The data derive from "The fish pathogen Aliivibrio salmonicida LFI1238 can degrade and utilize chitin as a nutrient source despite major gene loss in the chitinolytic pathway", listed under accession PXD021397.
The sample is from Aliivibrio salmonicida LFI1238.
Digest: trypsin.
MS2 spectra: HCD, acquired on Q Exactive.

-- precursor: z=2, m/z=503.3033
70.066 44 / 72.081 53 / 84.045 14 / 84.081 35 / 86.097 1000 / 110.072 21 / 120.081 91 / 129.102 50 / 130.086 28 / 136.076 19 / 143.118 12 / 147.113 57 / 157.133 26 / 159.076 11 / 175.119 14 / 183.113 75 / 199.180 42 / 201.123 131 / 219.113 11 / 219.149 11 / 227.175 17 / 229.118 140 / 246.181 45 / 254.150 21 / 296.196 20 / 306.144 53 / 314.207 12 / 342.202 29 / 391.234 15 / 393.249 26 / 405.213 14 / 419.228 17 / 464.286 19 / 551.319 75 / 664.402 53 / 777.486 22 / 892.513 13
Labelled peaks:
mz,ion
72.081,imm(V)
84.081,imm(K-NH3)
86.097,imm(L/I)
120.081,imm(F)
129.102,y1-H2O
130.086,y1-NH3
147.113,y1
159.076,SA internal
199.180,IL-CO internal
201.123,a2
219.113,AF internal
227.175,IL internal
229.118,b2
246.181,y2
306.144,SAF internal
314.207,a3
342.202,b3
393.249,y3
405.213,SAFV internal
419.228,LSAF internal
464.286,y4
551.319,y5
664.402,y6
777.486,y7
892.513,y8
Putative IDs:
#1 LDILSAFVK (almost certain, 99%)
Mods: none
Monoisotopic mass: 1004.5906 Da
Precursor mass error: +1.4 ppm
Share of listed intensity explained: 88%
Bonds covered: 8 of 8
Source protein: Uncharacterized protein (VSAL_I0020, B6ENX3)
Residues: 63-71
Neutral mass: 1004.592 Da